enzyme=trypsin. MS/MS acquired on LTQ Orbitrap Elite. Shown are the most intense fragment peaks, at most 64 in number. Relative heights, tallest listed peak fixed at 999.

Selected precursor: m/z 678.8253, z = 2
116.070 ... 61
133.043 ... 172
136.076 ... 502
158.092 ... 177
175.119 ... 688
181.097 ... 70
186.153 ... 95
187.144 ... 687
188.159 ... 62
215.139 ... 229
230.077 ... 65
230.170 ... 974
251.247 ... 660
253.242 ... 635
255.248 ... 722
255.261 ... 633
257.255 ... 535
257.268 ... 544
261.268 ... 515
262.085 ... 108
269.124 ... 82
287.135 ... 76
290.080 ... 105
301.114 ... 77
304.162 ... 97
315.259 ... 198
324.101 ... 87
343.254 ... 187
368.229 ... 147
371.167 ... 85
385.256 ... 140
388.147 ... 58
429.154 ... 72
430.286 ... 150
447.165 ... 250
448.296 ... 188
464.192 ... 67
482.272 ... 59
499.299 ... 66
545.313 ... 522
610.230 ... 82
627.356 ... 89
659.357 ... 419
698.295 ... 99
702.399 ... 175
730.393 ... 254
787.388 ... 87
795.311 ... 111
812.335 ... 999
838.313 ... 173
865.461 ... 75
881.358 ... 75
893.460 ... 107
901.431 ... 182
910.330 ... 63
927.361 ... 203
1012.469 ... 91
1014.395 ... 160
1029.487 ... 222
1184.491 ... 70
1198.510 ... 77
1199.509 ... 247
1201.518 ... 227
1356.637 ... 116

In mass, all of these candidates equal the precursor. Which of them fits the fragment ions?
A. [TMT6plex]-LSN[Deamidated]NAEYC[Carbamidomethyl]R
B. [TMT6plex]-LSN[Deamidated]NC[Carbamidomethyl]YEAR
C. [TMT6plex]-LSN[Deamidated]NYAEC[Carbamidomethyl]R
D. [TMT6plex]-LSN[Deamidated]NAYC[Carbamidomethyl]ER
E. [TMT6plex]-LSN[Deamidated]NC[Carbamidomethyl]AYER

Option D, [TMT6plex]-LSN[Deamidated]NAYC[Carbamidomethyl]ER. Looking at matched b and y ions, we get 11 for A, 10 for B, 11 for C, 13 for D and 11 for E.

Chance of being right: 0.99
Identified fragments: 175.119 = y1, 304.162 = y2, 464.192 = y3, 698.295 = y5, 812.335 = y6, 927.361 = y7, 1014.395 = y8, 343.254 = b1, 430.286 = b2, 545.313 = b3, 659.357 = b4, 730.393 = b5, 893.460 = b6, 158.092 = y1-NH3, 287.135 = y2-NH3, 447.165 = y3-NH3, 610.230 = y4-NH3, 795.311 = y6-NH3, 910.330 = y7-NH3, 315.259 = a1, 702.399 = a5, 865.461 = a6, 1356.637 = p, 301.114 = internal N[Deamidated]NA, 388.147 = internal SN[Deamidated]NA, 133.043 = imm C(cam), 136.076 = imm Y, 230.170 = cleaved tag